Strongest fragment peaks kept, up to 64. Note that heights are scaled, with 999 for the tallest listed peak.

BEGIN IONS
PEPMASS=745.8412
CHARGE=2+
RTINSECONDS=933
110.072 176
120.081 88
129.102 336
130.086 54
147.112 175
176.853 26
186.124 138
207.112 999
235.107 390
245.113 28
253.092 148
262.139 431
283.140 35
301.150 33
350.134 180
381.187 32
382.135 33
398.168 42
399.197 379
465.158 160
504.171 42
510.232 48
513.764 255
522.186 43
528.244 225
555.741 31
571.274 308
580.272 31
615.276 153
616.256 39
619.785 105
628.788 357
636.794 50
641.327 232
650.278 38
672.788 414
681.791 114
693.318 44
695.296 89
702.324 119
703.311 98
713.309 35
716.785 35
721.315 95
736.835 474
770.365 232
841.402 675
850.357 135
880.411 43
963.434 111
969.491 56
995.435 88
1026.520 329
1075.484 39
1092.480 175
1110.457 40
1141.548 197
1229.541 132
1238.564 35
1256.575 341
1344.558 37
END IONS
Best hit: SFDDGKAEIEHDK
Match confidence: 99%
Theoretical neutral mass: 1489.6685 Da | Precursor error: -0.4 ppm | Matched intensity: 93% | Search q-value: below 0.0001 | Precursor neutral mass: 1489.668 Da | Residues whose order the peaks leave open: none
Ion assignments:
* 147.112 = y1
* 262.139 = y2
* 399.197 = y3
* 528.244 = y4
* 641.327 = y5
* 770.365 = y6
* 841.402 = y7
* 969.491 = y8
* 1026.520 = y9
* 513.764 = y9++
* 1141.548 = y10
* 571.274 = y10++
* 1256.575 = y11
* 628.788 = y11++
* 702.324 = y12++
* 235.107 = b2
* 350.134 = b3
* 465.158 = b4
* 522.186 = b5
* 650.278 = b6
* 721.315 = b7
* 850.357 = b8
* 963.434 = b9
* 1092.480 = b10
* 1229.541 = b11
* 615.276 = b11++
* 1344.558 = b12
* 672.788 = b12++
* 129.102 = y1-H2O
* 130.086 = y1-NH3
* 245.113 = y2-NH3
* 381.187 = y3-H2O
* 510.232 = y4-H2O
* 1238.564 = y11-H2O
* 619.785 = y11-H2O++
* 693.318 = y12-H2O++
* 504.171 = b5-H2O
* 703.311 = b7-H2O
* 207.112 = a2
* 736.835 = precursor-H2O++
* 186.124 = internal-GK
* 253.092 = internal-HD
* 301.150 = internal-DGK
* 382.135 = internal-EHD
* 110.072 = imm. H
* 120.081 = imm. F

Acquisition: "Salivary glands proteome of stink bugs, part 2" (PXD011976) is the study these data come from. The sample derives from Nezara viridula. Salivary gland proteomes of two phytophagous stink bugs, the invasive brown marmorated stink bug and the native southern green stink bug, were characterised by LC-MS/MS to compare salivary protein functions relevant to plant-insect interactions. This part of the dataset holds the southern green stink bug sample. The sample: material: salivary glands; sex and stage: mature female; extract: soluble protein extract, trypsin digest. Peptides were produced with trypsin as the protease. Measurements were performed with Q Exactive Plus as the instrument.